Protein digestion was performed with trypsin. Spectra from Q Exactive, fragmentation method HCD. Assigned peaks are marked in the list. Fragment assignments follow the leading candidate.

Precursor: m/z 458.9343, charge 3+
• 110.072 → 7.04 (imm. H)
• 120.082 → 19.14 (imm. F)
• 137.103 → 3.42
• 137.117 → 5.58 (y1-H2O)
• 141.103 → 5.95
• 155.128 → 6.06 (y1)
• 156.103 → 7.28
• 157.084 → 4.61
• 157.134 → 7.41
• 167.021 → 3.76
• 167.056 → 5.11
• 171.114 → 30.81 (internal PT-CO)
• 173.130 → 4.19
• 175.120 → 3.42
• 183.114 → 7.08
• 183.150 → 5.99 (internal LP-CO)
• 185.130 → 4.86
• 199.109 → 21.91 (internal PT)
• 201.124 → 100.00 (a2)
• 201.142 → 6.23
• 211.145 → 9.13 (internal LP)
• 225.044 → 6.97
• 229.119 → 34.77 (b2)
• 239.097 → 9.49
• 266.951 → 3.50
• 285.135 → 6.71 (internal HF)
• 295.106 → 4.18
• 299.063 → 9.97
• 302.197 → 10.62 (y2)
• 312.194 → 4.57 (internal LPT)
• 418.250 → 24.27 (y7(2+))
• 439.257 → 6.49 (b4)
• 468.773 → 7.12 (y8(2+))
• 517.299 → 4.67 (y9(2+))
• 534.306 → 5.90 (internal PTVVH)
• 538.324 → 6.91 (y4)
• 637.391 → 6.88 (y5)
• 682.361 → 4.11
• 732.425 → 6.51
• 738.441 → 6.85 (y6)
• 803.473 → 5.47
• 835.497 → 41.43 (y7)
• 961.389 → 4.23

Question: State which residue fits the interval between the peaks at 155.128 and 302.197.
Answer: The two peaks differ by 147.069; this matches phenylalanine (F), residue mass 147.068.

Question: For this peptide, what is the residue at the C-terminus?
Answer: Lysine, symbol K.

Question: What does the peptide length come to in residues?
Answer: Length: 12 residues.

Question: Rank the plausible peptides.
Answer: DILPTPTVVHFK[+8.0142], 99%

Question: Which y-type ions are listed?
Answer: y1, y2, y4, y5, y6, y7, y8 and y9.

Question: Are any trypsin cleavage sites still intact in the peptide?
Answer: None were missed.

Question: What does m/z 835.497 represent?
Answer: At m/z 835.497: y7, corresponding to the last 7 residues (PTVVHFK), charge 1+.

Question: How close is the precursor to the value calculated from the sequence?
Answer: m/z (calc) = 458.9339; error = +0.9 ppm.